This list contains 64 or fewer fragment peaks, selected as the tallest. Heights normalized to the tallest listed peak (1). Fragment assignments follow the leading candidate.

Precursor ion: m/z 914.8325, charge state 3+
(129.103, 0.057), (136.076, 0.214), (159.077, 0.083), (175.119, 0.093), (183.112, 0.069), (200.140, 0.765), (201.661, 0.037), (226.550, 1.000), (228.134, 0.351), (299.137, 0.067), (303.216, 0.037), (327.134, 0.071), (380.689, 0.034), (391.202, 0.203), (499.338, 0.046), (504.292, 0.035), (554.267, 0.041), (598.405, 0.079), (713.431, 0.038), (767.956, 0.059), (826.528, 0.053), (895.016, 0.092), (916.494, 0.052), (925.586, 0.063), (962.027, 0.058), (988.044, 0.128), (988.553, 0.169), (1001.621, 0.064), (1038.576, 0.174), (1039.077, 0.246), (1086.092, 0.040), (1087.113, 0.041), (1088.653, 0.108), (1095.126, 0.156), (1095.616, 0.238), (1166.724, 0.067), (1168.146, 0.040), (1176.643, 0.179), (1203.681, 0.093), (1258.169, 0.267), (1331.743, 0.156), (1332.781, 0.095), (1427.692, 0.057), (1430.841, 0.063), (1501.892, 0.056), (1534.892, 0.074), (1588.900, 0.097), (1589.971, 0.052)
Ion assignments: 200.140 (a2); 228.134 (b2); 1258.169 (y22++); 1039.077 (y19++ isotope); 136.076 (imm. Y); 391.202 (b3); 1176.643 (y21++); 1038.576 (y19++); 988.553 (y18++ isotope); 1331.743 (y11); 1095.126 (y20++); 988.044 (y18++); 1088.653 (y9); 1588.900 (y14); 1203.681 (y10); 175.119 (y1); 895.016 (y16++); 327.134 (int. YY); 1001.621 (y8); 1430.841 (y12); 1501.892 (y13); 554.267 (b4); 1086.092 (y20-H2O++); 1168.146 (y21-NH3++); 303.216 (y2)
Best match: NIYYLTGESLSAVKDSPFLEVLKR, 99%
Modified residues: none
Error: +4.3 ppm
Matched intensity: 61%
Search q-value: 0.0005
Observed mass: 2741.476 Da
Looks chimeric with: SASAEFNILC(cam)DPEAAQIVLDVPVRK (3+), giving 159.077 (b2); 499.338 (y4); 598.405 (y5); 713.431 (y6); 925.586 (y8); 1166.724 (y10); 1534.892 (y14)

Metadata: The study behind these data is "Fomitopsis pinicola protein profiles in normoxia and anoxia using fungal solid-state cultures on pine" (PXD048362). The sample analysed here came from Fomitopsis pinicola. Enzymatic digestion was performed using trypsin. The data come from Orbitrap Exploris 480.